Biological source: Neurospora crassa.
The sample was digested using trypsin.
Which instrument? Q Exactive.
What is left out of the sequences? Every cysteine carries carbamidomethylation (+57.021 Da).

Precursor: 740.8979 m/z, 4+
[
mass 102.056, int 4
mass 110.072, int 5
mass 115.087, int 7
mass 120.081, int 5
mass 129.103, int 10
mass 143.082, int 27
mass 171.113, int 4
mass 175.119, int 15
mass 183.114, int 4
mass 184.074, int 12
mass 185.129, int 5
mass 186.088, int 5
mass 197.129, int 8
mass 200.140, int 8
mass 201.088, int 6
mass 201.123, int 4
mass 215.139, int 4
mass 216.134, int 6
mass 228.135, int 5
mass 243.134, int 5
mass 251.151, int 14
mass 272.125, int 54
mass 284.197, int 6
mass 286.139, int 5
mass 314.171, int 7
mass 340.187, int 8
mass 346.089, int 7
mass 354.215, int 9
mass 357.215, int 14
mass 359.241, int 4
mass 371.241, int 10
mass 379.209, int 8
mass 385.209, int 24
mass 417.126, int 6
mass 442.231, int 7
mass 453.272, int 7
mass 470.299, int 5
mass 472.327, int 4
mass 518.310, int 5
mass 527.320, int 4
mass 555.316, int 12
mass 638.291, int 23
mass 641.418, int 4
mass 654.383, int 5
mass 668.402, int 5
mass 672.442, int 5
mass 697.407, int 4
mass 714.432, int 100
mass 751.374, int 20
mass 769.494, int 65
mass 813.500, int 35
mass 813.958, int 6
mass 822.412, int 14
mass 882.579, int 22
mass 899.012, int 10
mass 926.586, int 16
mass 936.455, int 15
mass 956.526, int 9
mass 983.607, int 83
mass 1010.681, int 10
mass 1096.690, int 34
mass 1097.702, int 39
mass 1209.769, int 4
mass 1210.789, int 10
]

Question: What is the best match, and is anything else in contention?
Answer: IHQSGDLANLDGLDDDALSKLPSLLALR
Estimated confidence: 0.99
Competing matches: none

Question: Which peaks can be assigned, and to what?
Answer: 175.12 -> y_1; 359.24 -> y_3; 472.33 -> y_4; 672.44 -> y_6; 769.49 -> y_7; 882.58 -> y_8; 1010.68 -> y_9; 1097.70 -> y_10; 1210.79 -> y_11; 641.42 -> y_12(2+); 813.96 -> y_15(2+); 899.01 -> y_17(2+); 956.53 -> y_18(2+); 251.15 -> b_2; 379.21 -> b_3; 638.29 -> b_6; 751.37 -> b_7; 822.41 -> b_8; 936.46 -> b_9; 286.14 -> internal GDL; 346.09 -> internal DDD; 417.13 -> internal DDDA; 110.07 -> Imm-H

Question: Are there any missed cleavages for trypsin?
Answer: Cleavage was missed after K20, for a total of 1.